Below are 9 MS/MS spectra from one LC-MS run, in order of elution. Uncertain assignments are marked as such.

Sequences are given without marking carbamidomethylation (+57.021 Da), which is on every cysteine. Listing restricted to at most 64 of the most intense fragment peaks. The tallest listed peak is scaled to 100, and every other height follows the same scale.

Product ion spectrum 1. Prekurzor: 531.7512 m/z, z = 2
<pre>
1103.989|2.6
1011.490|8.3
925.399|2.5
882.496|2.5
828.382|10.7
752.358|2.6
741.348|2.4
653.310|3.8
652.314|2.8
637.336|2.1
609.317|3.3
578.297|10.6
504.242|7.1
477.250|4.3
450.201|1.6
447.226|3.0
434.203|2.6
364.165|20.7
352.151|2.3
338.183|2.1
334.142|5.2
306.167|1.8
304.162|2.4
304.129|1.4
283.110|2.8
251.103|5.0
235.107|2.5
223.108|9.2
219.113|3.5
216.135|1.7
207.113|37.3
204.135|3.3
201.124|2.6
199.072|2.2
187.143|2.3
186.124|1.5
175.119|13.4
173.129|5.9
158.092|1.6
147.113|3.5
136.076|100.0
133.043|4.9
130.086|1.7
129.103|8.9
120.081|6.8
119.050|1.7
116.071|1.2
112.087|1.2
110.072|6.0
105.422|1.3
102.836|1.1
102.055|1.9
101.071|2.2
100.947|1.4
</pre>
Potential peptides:
* AYSYTLCGK	high, 99%
Mods: only the fixed ones
Molecular formula: C47H71N11O15S
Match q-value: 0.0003
Peak assignments: immonium Y (136.076), a2 (207.113), y3 (364.165), y7 (828.382), y5 (578.297), int(YS-CO) (223.108), y1-H2O (129.103), int(SYT-H2O) (334.142), int(YS) (251.103), immonium C(cam) (133.043), y4 (477.250), y1 (147.113), y2 (204.135), b2 (235.107), int(SYT) (352.151), y1-NH3 (130.086), y2-H2O (186.124), b3-H2O (304.129)

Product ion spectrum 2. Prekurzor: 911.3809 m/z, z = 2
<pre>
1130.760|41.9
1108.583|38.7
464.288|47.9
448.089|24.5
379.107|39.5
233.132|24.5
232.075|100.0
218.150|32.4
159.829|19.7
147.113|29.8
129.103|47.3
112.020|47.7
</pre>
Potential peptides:
* ACM[+15.9949]IEMTCETDFVAK	medium, 75%
* ACMIEM[+15.9949]TCETDFVAK	very low, 15%
These differ only in where the modification sits.
Peak assignments for the first candidate: b2 (232.075), y4 (464.288), y1-H2O (129.103), b3 (379.107), y2 (218.150), y1 (147.113)

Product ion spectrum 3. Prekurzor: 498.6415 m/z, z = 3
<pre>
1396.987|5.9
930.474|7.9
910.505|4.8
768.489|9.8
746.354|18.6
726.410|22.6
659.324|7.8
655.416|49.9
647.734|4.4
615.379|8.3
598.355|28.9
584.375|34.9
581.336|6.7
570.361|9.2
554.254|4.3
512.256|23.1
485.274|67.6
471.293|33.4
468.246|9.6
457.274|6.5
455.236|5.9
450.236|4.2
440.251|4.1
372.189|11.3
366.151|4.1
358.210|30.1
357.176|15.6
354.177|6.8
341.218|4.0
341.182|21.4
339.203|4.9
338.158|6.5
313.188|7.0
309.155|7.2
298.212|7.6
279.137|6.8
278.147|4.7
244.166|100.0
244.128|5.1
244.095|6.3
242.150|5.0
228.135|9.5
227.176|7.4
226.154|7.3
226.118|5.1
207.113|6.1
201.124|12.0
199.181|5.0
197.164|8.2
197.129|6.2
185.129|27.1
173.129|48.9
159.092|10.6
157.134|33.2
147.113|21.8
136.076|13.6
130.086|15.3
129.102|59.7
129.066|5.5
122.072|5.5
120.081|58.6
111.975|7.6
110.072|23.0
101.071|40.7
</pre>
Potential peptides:
* KNEILQLAILNPK	high, 99%
Mods: none
Molecular formula: C68H120N18O19
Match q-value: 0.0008
Peak assignments: y2 (244.166), b4 (485.274), y1-H2O (129.102), y6 (655.416), immonium Q (101.071), y5 (584.375), y4 (471.293), int(LA-CO) (157.134), y3 (358.210), b5 (598.355), int(LA) (185.129), b6 (726.410), y1 (147.113), y3-NH3 (341.182), int(NEI) (357.176), y1-NH3 (130.086), b3 (372.189), y7 (768.489), b4-NH3 (468.246), int(LN) (228.135), a5 (570.361), int(LAI) (298.212), int(IL) (227.176), y2-H2O (226.154), int(QLA) (313.188), b3-H2O (354.177), b5-NH3 (581.336), a4 (457.274), int(NE) (244.095), b2-NH3 (226.118), int(IL-CO) (199.181), int(LQ) (242.150), int(ILN) (341.218)
Likely interfering peptide: SLDKIDVSSIALSFGGGGHK, charge 4, m/z 497.77; its peaks: b2 (201.124), y5 (455.236), y6 (512.256), y7 (659.324), y8 (746.354), y10 (930.474)

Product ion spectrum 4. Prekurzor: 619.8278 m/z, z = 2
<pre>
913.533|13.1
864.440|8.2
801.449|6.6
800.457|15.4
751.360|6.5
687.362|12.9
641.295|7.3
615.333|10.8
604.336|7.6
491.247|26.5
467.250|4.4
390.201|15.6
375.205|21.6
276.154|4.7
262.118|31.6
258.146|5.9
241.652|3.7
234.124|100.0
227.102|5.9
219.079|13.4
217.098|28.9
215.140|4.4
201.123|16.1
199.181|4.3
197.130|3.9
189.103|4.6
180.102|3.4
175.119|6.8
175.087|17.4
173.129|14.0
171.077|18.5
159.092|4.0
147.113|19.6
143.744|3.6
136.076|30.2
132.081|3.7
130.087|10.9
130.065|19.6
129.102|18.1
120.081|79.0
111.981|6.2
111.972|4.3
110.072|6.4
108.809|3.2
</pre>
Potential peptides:
* NFLLM[+15.9949]LTNEK	high, 99%
Mods: oxidation on M5
Molecular formula: C55H91N13O17S
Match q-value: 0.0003
Peak assignments: a2 (234.124), immonium F (120.081), b2 (262.118), y4 (491.247), b3 (375.205), y1 (147.113), y1-H2O (129.102), y3 (390.201), y7-CH4SO (800.457), y8-CH4SO (913.533), y1-NH3 (130.087), y7 (864.440), y5 (604.336), y6 (751.360), y2-H2O (258.146), y2 (276.154), int(LT) (215.140), int(LT-H2O) (197.130)

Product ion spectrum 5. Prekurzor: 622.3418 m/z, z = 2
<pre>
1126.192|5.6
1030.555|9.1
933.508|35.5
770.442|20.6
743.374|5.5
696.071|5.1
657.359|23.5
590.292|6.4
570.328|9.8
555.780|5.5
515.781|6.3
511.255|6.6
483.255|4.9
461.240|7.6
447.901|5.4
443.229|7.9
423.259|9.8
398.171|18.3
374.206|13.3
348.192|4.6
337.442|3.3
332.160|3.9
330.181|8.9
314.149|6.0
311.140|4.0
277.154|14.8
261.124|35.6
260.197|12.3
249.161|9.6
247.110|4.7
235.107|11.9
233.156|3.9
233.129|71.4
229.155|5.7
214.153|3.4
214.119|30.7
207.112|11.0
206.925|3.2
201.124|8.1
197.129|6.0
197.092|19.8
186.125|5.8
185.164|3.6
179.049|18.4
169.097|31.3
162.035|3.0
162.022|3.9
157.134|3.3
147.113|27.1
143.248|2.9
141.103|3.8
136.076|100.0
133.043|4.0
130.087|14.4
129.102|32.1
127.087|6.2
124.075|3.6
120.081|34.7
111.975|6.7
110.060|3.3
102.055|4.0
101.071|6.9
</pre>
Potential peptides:
* VNPYLSFYIK	high, 99%
Mods: none
Molecular formula: C62H90N12O15
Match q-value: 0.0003
Peak assignments: immonium Y (136.076), int(PY-CO) (233.129), int(PY) (261.124), y7 (933.508), immonium F (120.081), y1-H2O (129.102), b2 (214.119), y1 (147.113), y5 (657.359), y6 (770.442), b2-NH3 (197.092), int(SFY) (398.171), int(YL) (277.154), y1-NH3 (130.087), int(PYL) (374.206), y2 (260.197), int(SF) (235.107), int(SF-CO) (207.112), y4 (570.328), y3 (423.259), int(YL-CO) (249.161), y8 (1030.555), int(LSF-H2O) (330.181), int(LS) (201.124), int(PYLS) (461.240), int(YLSF) (511.255), y8 2+ (515.781), a2 (186.125), int(LSF) (348.192), int(FY) (311.140)

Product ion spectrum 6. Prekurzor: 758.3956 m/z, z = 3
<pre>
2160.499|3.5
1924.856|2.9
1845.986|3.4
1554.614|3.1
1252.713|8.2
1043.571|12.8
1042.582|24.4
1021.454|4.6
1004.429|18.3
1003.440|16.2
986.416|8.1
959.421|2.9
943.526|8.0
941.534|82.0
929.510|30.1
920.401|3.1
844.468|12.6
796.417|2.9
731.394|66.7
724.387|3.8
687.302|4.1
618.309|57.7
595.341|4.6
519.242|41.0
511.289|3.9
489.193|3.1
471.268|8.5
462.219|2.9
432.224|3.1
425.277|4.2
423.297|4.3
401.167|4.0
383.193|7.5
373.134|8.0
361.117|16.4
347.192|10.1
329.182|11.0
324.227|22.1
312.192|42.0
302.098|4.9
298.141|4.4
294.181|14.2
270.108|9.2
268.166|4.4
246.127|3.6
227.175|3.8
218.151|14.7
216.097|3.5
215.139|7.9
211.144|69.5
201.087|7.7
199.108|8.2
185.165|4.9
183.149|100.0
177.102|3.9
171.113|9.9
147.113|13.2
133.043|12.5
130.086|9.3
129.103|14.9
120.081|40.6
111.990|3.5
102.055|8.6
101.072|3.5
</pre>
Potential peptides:
* LGFNTGNSETPITPIIVGDEAK	high, 99%
Mods: none
Molecular formula: C100H161N25O35
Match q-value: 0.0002
Peak assignments: int(PI-CO) (183.149), y9 (941.534), int(PI) (211.144), y7 (731.394), y6 (618.309), int(TPI) (312.192), y5 (519.242), immonium F (120.081), y10 (1042.582), int(PII) (324.227), b10-NH3 (1004.429), b10-H2O (1003.440), y1-H2O (129.103), y2 (218.151), int(TPI-H2O) (294.181), y1 (147.113), y8 (844.468), y3-H2O (329.182), y3 (347.192), b2 (171.113), y1-NH3 (130.086), immonium E (102.055), y9 2+ (471.268), int(TP) (199.108), y12 (1252.713), int(GDEA) (373.134), int(IT) (215.139), int(EA) (201.087), int(GDE) (302.098), b10 (1021.454), int(PIIVGD) (595.341), int(PIIV) (423.297), int(ITPI) (425.277), b7-NH3 (687.302), int(VGDE) (401.167), int(II) (227.175), int(NT) (216.097), b9 (920.401), b4 (432.224), y4 (462.219)

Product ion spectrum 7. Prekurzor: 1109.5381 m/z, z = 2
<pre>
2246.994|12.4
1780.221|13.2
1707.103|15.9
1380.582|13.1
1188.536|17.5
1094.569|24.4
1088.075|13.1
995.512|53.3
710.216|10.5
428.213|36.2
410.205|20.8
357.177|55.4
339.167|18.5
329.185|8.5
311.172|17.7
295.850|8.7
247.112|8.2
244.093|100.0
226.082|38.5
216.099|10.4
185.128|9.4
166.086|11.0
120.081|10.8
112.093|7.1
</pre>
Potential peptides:
* ENIAVM[+15.9949]STDFVGSQFSSALAK	fairly high, 90%
Mods: oxidation on M6
Molecular formula: C96H152N24O34S
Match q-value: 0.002
Peak assignments: b2 (244.093), b3 (357.177), y10 (995.512), b2-H2O (226.082), b4 (428.213), b4-H2O (410.205), b3-H2O (339.167), immonium F (120.081), a2 (216.099), int(IA) (185.128), a3 (329.185), int(VM[+15.9949]) (247.112)

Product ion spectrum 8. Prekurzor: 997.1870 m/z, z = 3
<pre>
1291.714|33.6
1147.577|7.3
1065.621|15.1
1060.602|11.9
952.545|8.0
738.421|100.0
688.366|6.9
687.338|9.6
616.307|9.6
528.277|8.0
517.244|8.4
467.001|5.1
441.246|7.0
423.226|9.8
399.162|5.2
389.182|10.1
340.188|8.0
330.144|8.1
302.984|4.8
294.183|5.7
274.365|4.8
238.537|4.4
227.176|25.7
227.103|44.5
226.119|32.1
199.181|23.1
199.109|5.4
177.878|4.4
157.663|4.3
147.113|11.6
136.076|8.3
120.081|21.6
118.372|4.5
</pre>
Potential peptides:
* IIFPQYQVAPYSSGM[+15.9949]PEITIPLSFFK	fairly high, 90%
Mods: oxidation on M15
Molecular formula: C144H213N29O38S
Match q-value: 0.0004
Peak assignments: y6 (738.421), int(PE) (227.103), y11 (1291.714), int(PQ) (226.119), b2 (227.176), a2 (199.181), immonium F (120.081), y9 (1065.621), b9 (1060.602), y1 (147.113), int(PQY) (389.182), int(PQYQV) (616.307), immonium Y (136.076), y8 (952.545), int(PEI) (340.188), y4 (528.277), y3 (441.246), y2 (294.183), int(PE-CO) (199.109)

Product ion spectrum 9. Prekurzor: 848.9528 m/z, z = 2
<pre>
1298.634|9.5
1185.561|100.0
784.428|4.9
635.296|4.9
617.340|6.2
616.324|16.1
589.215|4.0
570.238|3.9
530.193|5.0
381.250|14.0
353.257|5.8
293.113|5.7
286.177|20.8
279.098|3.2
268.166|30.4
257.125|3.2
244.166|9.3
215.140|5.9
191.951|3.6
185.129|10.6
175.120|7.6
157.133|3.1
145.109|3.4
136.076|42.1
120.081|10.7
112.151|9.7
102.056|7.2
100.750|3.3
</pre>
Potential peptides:
* LATLIPDEIDFFFR	fairly high, 90%
Mods: none
Molecular formula: C82H121N17O22
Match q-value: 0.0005
Peak assignments: y9 (1185.561), b3-H2O (268.166), b3 (286.177), y4 (616.324), b4-H2O (381.250), immonium F (120.081), b2 (185.129), y10 (1298.634), y1 (175.120), immonium E (102.056), int(TL) (215.140), int(PDEID) (570.238), a2 (157.133)

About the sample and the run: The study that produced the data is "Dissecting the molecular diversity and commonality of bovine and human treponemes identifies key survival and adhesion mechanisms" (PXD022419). Sample conditions: organism: Treponema pedis; material: cell pellet. enzyme=trypsin. Data were collected on Q Exactive.